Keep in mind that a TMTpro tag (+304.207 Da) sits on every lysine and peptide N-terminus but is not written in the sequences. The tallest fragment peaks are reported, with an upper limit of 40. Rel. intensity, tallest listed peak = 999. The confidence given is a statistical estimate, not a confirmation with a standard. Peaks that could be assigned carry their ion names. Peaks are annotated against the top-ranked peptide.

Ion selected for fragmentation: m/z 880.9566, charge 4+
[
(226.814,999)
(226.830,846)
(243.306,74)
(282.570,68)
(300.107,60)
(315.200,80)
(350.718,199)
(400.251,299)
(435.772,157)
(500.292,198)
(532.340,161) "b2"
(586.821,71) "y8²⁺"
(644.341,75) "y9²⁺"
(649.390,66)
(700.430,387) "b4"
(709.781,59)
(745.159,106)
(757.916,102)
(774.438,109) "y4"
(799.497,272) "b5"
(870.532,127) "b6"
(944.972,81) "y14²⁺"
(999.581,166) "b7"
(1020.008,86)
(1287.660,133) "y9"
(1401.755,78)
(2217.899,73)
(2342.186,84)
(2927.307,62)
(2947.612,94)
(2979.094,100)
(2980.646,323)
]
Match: NLPAVAELGTASGFDMELLDNGNLGHEK, 0.90
Elemental formula: C141[13C]14H248N36[15N]4O50S | Theoretical neutral mass: 3519.8165 Da | Intensity explained: 27% | Bonds covered: 9 of 27 | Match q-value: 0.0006 | Termini: one end was not made by the enzyme

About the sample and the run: enzyme=trypsin. Spectrometer: Orbitrap Fusion Lumos.